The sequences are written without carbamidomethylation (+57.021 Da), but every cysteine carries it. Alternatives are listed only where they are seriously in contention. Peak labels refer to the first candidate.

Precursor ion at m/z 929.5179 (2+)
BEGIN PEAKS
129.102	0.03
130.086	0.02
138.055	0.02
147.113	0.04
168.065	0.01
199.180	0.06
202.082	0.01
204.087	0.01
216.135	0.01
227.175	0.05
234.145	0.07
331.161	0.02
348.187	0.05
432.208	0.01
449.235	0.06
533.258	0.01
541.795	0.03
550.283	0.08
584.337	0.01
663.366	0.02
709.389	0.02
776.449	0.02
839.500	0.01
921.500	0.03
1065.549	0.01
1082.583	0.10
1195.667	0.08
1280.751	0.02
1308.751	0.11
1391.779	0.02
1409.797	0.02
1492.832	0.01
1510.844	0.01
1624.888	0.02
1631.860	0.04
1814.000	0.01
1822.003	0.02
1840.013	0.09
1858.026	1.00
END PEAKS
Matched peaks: 129.102 y1-H2O; 130.086 y1-NH3; 147.113 y1; 199.180 a2; 202.082 NS internal; 216.135 y2-H2O; 227.175 b2; 234.145 y2; 331.161 y3-NH3; 348.187 y3; 432.208 y4-NH3; 449.235 y4; 533.258 y5-NH3; 541.795 b9++; 550.283 y5; 663.366 y6; 709.389 y12++; 776.449 y7; 839.500 b7; 1065.549 b9-NH3; 1082.583 b9; 1195.667 b10; 1280.751 a11; 1308.751 b11; 1391.779 b12-H2O; 1409.797 b12; 1492.832 b13-H2O; 1510.844 b13; 1624.888 b14; 1631.860 y14; 1858.026 precursor
Suggested sequence: IIVDELRQDIITTNSK
Match probability: 0.99
Other candidates: nothing close
Chemical formula: C80H140N22O28 | Calculated monoisotopic mass: 1857.0207 Da | Mass error: +0.3 ppm | Intensity explained: 91% | From protein: Small ribosomal subunit protein RACK1 (gnb2l1, O42248) | Position in protein: 265-280 | Measured neutral mass: 1857.021 Da

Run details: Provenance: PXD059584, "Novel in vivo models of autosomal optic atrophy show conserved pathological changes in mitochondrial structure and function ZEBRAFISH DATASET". Taxonomy: Danio rerio. The sample: material: larval heads. Digestion of the proteins employed trypsin. Instrument used: Q Exactive. Where isotope peaks gave a fragment's charge, it was converted to its singly charged m/z.